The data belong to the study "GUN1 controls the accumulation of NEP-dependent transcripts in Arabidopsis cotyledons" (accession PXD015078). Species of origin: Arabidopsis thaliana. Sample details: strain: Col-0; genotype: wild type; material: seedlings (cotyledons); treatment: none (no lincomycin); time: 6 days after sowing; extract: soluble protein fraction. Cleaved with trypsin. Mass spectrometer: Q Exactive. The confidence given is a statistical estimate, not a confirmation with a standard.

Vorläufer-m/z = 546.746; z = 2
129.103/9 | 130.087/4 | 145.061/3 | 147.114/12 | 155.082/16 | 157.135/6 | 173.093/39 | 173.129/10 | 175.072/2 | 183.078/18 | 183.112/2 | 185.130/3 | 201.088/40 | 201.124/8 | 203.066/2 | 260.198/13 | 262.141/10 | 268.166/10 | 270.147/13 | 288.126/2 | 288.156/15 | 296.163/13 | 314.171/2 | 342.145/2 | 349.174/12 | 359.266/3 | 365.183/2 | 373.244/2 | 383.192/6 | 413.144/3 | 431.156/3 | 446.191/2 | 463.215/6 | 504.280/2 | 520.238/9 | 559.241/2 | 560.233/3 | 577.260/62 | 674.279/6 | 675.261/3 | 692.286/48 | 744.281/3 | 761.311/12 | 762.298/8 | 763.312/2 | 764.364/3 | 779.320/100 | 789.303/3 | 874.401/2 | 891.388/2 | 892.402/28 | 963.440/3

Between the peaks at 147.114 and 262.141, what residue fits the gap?
Taking the difference yields 115.027, in agreement with aspartate (D), residue mass 115.027.

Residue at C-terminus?
Lysine, written K.

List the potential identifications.
EALSDGGNSDK [confident, 99%]

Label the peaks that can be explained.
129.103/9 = y1-H2O | 130.087/4 = y1-NH3 | 145.061/3 = unknown | 147.114/12 = y1 | 155.082/16 = unknown | 157.135/6 = int(AL-CO) | 173.093/39 = a2 | 173.129/10 = int(LS-CO) | 175.072/2 = int(SD-CO) | 183.078/18 = b2-H2O | 183.112/2 = int(LS-H2O) | 185.130/3 = int(AL) | 201.088/40 = b2 | 201.124/8 = int(LS) | 203.066/2 = int(SD) | 260.198/13 = unknown | 262.141/10 = y2 | 268.166/10 = unknown | 270.147/13 = unknown | 288.126/2 = unknown | 288.156/15 = unknown | 296.163/13 = b3-H2O | 314.171/2 = b3 | 342.145/2 = unknown | 349.174/12 = y3 | 359.266/3 = unknown | 365.183/2 = unknown | 373.244/2 = unknown | 383.192/6 = b4-H2O | 413.144/3 = unknown | 431.156/3 = unknown | 446.191/2 = y4-NH3 | 463.215/6 = y4 | 504.280/2 = unknown | 520.238/9 = y5 | 559.241/2 = unknown | 560.233/3 = y6-NH3 | 577.260/62 = y6 | 674.279/6 = y7-H2O | 675.261/3 = y7-NH3 | 692.286/48 = y7 | 744.281/3 = unknown | 761.311/12 = y8-H2O | 762.298/8 = y8-NH3 | 763.312/2 = unknown | 764.364/3 = unknown | 779.320/100 = y8 | 789.303/3 = unknown | 874.401/2 = y9-H2O | 891.388/2 = unknown | 892.402/28 = y9 | 963.440/3 = y10

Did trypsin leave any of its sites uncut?
Missed sites: 0.